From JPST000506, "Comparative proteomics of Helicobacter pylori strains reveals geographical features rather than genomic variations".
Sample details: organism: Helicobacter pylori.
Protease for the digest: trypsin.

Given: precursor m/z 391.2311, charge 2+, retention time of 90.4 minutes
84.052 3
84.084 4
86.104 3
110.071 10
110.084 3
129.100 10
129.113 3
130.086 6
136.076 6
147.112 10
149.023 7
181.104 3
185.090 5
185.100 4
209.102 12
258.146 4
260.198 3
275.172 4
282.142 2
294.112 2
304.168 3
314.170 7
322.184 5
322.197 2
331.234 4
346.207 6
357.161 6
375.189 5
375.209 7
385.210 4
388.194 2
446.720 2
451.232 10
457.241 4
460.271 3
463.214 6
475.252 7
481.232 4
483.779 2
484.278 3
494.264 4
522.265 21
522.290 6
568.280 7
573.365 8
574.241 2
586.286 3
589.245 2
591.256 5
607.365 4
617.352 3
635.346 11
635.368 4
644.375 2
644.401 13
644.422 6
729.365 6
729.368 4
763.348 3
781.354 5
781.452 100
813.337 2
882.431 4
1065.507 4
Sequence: HALEALK (firm, 99%)
Modifications: none
Molecular formula: C35H60N10O10
Backbone bonds with an ion: 6 of 6
Precursor neutral mass: 780.448 Da
Matched peaks:
- Imm-H, 110.07
- y1-NH3, 130.09
- y1, 147.11
- b2, 209.10
- y2, 260.20
- int ALE, 314.17
- b3, 322.18
- y3, 331.23
- b4, 451.23
- y4, 460.27
- b5, 522.27
- y5, 573.37
- b6-H2O, 617.35
- b6, 635.35
- y6, 644.40
- precursor, 781.45